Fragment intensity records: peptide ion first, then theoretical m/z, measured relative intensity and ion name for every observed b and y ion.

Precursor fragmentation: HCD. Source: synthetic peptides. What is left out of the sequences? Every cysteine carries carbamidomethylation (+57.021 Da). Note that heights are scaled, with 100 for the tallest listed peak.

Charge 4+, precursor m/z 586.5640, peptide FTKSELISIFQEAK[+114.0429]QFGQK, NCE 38
```
147.113:35 [y1]
240.134:13 [y4++]
249.123:9 [b2]
275.171:9 [y2]
297.150:6 [b5++]
332.193:42 [y3]
353.692:6 [b6++]
377.218:9 [b3]
464.250:12 [b4]
479.261:56 [y4]
589.302:25 [y9++]
593.293:38 [b5]
607.320:44 [y5]
662.836:31 [y10++]
706.377:100 [b6]
819.461:8 [b7]
849.458:44 [y6]
906.493:7 [b8]
920.495:52 [y7]
1049.537:71 [y8]
1177.596:16 [y9]
1324.664:19 [y10]
```

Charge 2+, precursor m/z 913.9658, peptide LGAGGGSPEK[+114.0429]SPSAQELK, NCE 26
```
147.113:3 [y1]
171.113:2 [b2]
260.197:14 [y2]
299.171:2 [b4]
356.193:2 [b5]
389.239:9 [y3]
413.214:4 [b6]
500.246:23 [b7]
517.298:9 [y4]
588.335:7 [y5]
597.299:2 [b8]
655.820:2 [b14++]
664.346:35 [y11++]
675.367:3 [y6]
707.862:12 [y12++]
726.342:11 [b9]
736.373:8 [y13++]
764.884:17 [y14++]
772.420:59 [y7]
784.371:14 [b16++]
793.394:39 [y15++]
828.913:32 [y16++]
840.913:11 [b17++]
857.424:34 [y17++]
859.452:57 [y8]
968.480:33 [b10]
1055.512:30 [b11]
1101.590:19 [y9]
1239.596:3 [b13]
1310.634:6 [b14]
1327.685:100 [y11]
1414.717:10 [y12]
1438.692:4 [b15]
1471.739:6 [y13]
1528.760:3 [y14]
1567.735:6 [b16]
```

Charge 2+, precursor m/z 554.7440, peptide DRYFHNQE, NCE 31
```
148.060:4 [y1]
272.135:10 [b2]
276.119:16 [y2]
360.167:47 [b5++]
390.162:18 [y3]
417.188:91 [b6++]
435.199:7 [b3]
481.217:96 [b7++]
497.230:31 [y7++]
527.221:17 [y4]
582.267:38 [b4]
674.289:7 [y5]
719.326:100 [b5]
833.369:44 [b6]
837.353:4 [y6]
```

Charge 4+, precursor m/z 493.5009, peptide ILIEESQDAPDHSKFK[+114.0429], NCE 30
```
227.175:54 [b2]
261.156:21 [y1]
340.259:13 [b3]
380.709:19 [y5++]
408.224:17 [y2]
438.222:7 [y6++]
469.302:14 [b4]
486.749:100 [y7++]
522.267:55 [y8++]
536.319:6 [y3]
579.781:87 [y9++]
598.345:12 [b5]
623.351:20 [y4]
643.810:12 [y10++]
685.377:5 [b6]
687.326:19 [y11++]
751.847:15 [y12++]
760.410:15 [y5]
816.368:22 [y13++]
875.437:8 [y6]
972.490:19 [y7]
1043.527:3 [y8]
1158.554:2 [y9]
```

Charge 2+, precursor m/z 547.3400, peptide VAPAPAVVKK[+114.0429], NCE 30
```
171.113:6 [b2]
261.156:4 [y1]
268.166:10 [b3]
339.203:5 [b4]
378.242:100 [y6++]
389.251:8 [y2]
413.761:7 [y7++]
436.255:2 [b5]
462.287:39 [y8++]
488.319:9 [y3]
497.806:7 [y9++]
587.388:7 [y4]
658.425:7 [y5]
755.477:66 [y6]
826.515:8 [y7]
923.567:13 [y8]
```

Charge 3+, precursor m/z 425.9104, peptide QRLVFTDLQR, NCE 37
```
143.087:2 [b2++]
175.119:53 [y1]
199.629:4 [b3++]
208.634:2 [y3++]
249.163:1 [b4++]
285.167:63 [b2]
303.178:37 [y2]
390.206:1 [y6++]
398.251:62 [b3]
416.262:100 [y3]
497.319:92 [b4]
531.289:71 [y4]
632.336:52 [y5]
644.388:21 [b5]
779.405:11 [y6]
860.462:7 [b7]
```

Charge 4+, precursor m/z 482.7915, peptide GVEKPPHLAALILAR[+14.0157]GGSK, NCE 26
```
147.113:2 [y1]
157.097:29 [b2]
286.140:2 [b3]
348.188:2 [y4]
351.716:4 [y7++]
373.203:51 [b7++]
395.256:2 [y12+++]
408.259:7 [y8++]
429.745:20 [b8++]
440.942:8 [y13+++]
464.801:10 [y9++]
465.264:7 [b9++]
473.293:8 [y14+++]
500.319:37 [y10++]
505.644:100 [y15+++]
511.287:1 [b5]
535.838:71 [y11++]
548.342:30 [y16+++]
557.324:7 [b11++]
589.342:13 [y6]
591.356:39 [y17+++]
592.380:49 [y12++]
594.684:5 [b18+++]
608.340:2 [b6]
613.866:2 [b12++]
660.909:6 [y13++]
670.408:1 [b13++]
702.426:17 [y7]
709.436:17 [y14++]
745.399:14 [b7]
757.962:69 [y15++]
815.510:9 [y8]
928.594:2 [y9]
1070.668:1 [y11]
```

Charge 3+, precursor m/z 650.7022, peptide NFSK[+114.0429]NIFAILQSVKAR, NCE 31
```
175.119:11 [y1]
246.156:10 [y2]
262.119:40 [b2]
280.679:6 [y5++]
344.709:10 [y6++]
349.151:7 [b3]
374.251:19 [y3]
401.251:23 [y7++]
457.793:16 [y8++]
473.319:16 [y4]
483.246:6 [b7++]
493.311:13 [y9++]
518.764:10 [b8++]
560.352:69 [y5]
566.846:33 [y10++]
575.306:5 [b9++]
591.289:3 [b4]
623.388:15 [y11++]
680.409:42 [y12++]
688.410:100 [y6]
801.494:94 [y7]
818.416:12 [b6]
844.994:75 [y14++]
888.494:8 [b15++]
914.578:29 [y8]
918.528:5 [y15++]
965.484:4 [b7]
985.615:26 [y9]
1036.521:24 [b8]
1132.684:22 [y10]
1149.605:10 [b9]
1245.768:3 [y11]
1359.811:4 [y12]
```

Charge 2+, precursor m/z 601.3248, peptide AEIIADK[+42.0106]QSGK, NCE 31
```
147.113:2 [y1]
201.087:59 [b2]
204.134:3 [y2]
291.166:9 [y3]
314.171:39 [b3]
419.225:10 [y4]
427.255:2 [b4]
444.743:6 [y8++]
589.330:18 [y5]
704.357:32 [y6]
775.394:100 [y7]
888.479:66 [y8]
1001.563:25 [y9]
```

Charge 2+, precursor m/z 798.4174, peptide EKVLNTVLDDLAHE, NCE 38
```
148.060:4 [y1]
258.145:25 [b2]
285.119:100 [y2]
356.156:25 [y3]
357.213:55 [b3]
469.241:15 [y4]
470.297:8 [b4]
584.267:11 [y5]
656.361:2 [b12++]
685.388:1 [b6]
699.294:11 [y6]
784.456:2 [b7]
812.378:15 [y7]
911.447:9 [y8]
1012.495:10 [y9]
1126.537:10 [y10]
1239.622:9 [y11]
1338.690:3 [y12]
```

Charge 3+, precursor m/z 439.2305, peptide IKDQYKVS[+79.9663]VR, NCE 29
```
175.119:100 [y1]
242.186:18 [b2]
274.187:85 [y2]
357.213:27 [b3]
441.186:26 [y3]
537.753:56 [y8++]
601.800:84 [y9++]
668.349:21 [y5]
831.412:32 [y6]
```

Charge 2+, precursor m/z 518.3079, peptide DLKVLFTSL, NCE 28
```
132.102:50 [y1]
219.134:100 [y2]
229.118:10 [b2]
320.182:15 [y3]
357.213:6 [b3]
358.721:2 [b6++]
409.245:3 [b7++]
456.282:19 [b4]
467.250:10 [y4]
569.366:38 [b5]
580.334:2 [y5]
716.434:32 [b6]
807.497:22 [y7]
817.482:29 [b7]
904.514:17 [b8]
```

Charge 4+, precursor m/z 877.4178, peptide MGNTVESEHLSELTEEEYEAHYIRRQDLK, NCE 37
```
147.113:10 [y1]
189.069:32 [b2]
260.197:6 [y2]
303.112:22 [b3]
404.160:10 [b4]
614.849:5 [y9++]
650.368:22 [y10++]
659.383:10 [y5]
714.889:10 [y11++]
796.421:38 [y12++]
860.942:30 [y13++]
887.109:10 [y21+++]
925.463:38 [y14++]
985.404:6 [b9]
989.984:25 [y15++]
1035.170:6 [y25+++]
1040.508:30 [y16++]
1097.050:33 [y17++]
1161.572:23 [y18++]
1205.088:100 [y19++]
1261.630:43 [y20++]
1299.728:6 [y10]
1330.159:20 [y21++]
1394.680:6 [y22++]
1438.197:19 [y23++]
1502.691:14 [b25++]
```